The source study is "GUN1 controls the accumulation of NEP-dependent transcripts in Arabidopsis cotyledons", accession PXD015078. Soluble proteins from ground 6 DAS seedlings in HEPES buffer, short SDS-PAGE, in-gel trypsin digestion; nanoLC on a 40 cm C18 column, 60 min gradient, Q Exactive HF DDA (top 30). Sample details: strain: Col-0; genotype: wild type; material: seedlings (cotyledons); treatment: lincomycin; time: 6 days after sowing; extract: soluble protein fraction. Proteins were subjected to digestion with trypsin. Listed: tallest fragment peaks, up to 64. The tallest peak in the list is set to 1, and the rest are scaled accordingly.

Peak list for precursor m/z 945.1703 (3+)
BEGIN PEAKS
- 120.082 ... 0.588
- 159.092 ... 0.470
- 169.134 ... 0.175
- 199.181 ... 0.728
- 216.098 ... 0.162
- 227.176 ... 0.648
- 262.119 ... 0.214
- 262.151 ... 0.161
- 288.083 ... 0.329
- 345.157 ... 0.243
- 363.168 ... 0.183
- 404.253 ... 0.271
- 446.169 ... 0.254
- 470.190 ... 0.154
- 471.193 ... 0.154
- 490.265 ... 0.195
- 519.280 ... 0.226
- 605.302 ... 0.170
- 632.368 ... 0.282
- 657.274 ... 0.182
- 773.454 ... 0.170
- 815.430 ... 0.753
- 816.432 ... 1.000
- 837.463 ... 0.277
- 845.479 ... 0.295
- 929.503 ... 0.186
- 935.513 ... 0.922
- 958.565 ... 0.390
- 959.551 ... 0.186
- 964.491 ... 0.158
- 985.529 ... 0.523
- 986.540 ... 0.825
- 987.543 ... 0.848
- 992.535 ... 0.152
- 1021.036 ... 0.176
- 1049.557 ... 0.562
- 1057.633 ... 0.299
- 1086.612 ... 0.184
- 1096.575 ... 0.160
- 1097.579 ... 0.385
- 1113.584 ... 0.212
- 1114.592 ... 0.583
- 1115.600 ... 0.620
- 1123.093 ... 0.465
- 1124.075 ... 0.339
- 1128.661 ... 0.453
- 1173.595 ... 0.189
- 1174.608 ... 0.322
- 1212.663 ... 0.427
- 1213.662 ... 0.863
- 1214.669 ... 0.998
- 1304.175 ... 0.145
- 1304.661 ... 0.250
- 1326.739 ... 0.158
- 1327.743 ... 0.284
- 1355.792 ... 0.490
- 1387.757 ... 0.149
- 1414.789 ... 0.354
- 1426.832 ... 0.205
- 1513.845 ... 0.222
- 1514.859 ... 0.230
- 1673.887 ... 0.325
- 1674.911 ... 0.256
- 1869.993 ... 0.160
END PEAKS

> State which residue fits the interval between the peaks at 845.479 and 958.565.
Spacing 113.086 -> leucine or isoleucine (L/I), residue mass 113.084.

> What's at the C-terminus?
Lysine [K].

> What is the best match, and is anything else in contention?
ILFNTFGGNPVC[+57.0215]SAGGLAVLNVIDKEK [very strong, 99%]

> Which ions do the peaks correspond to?
935.513 y18²⁺, 199.181 a2, 227.176 b2, 120.082 immonium F, 1114.592 y22-NH3²⁺, 1049.557 y21²⁺, 1355.792 y13, 1123.093 y22²⁺, 1128.661 y10, 958.565 y8, 1673.887 y16, 1057.633 y9, 845.479 y7, 632.368 y5, 837.463 y16²⁺, 404.253 y3, 345.157 internal FNT-H2O, 1514.859 y15 iso1, 519.280 y4, 1513.845 y15, 262.119 internal FN, 1426.832 y14, 1173.595 y23²⁺, 363.168 internal FNT, 1021.036 y20²⁺, 216.098 internal NT, 1869.993 y18, 964.491 b9, 992.535 y19²⁺, 1304.175 y25²⁺